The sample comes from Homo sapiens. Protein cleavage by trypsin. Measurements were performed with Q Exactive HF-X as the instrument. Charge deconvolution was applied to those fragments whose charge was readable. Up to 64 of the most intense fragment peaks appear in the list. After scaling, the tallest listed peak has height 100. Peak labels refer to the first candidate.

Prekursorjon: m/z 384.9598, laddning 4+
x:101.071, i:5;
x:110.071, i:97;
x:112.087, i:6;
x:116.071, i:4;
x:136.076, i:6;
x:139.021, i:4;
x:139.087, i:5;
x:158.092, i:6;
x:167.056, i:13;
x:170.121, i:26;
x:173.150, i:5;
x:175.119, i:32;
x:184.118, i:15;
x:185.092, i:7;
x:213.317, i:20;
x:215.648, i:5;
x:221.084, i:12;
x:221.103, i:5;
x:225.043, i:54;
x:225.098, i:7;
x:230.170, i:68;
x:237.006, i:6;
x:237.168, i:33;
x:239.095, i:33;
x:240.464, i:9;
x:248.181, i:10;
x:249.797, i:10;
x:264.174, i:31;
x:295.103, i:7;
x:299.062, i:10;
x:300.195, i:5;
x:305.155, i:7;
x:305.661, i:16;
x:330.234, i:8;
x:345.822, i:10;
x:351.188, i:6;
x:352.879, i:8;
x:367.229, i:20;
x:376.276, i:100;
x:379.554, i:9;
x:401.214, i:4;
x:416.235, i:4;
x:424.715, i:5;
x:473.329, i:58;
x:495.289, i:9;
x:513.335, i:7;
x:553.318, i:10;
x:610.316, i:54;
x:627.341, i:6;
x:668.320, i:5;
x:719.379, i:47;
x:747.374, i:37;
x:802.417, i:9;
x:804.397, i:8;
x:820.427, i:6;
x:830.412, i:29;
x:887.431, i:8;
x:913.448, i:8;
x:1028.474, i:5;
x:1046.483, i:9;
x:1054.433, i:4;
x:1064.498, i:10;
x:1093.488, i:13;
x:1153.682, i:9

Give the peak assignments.
376.276 (y1+); 110.071 (immonium H); 230.170 (whole tag); 473.329 (y2+); 610.316 (b3+); 719.379 (a4+); 747.374 (b4+); 237.168 (y2++); 830.412 (b5-H2O+); 367.229 (b1+); 305.661 (b3++); 184.118 (b1++); 1064.498 (b7+); 249.797 (b4+++); 1046.483 (b7-H2O+); 495.289 (b2+); 424.715 (b5++); 101.071 (immonium Q)

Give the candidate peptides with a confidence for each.
* (+229.16)-HQDHTTDPK(+229.16) (prob. 99%)

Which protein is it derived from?
Microtubule-associated serine/threonine-protein kinase 4 (MAST4, O15021), residues 1928 to 1936.

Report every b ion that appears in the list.
b1, b2, b3, b4, b5 and b7.

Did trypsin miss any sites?
No, none.